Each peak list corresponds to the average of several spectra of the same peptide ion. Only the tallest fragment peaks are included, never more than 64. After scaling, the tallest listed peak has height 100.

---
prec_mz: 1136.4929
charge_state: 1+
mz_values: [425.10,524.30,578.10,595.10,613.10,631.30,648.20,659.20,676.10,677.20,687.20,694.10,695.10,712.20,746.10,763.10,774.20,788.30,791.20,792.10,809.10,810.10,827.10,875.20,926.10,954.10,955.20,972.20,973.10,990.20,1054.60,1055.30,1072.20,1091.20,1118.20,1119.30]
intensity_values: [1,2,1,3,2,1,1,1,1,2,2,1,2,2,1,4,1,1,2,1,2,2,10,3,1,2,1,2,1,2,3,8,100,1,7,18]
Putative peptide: NM[+15.9949]STYVDYK 0.99
Modifications: oxidation on M2
Intensity explained: 18%
Bond coverage: 3 of 8
Peak assignments: 595.10 -> b5-H2O, 712.20 -> b6, 827.10 -> b7, 875.20 -> y7, 1119.30 -> precursor-NH3

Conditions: Sample: Escherichia coli. Fragmentation used: CID. Fragment m/z values are accurate only to about 0.5.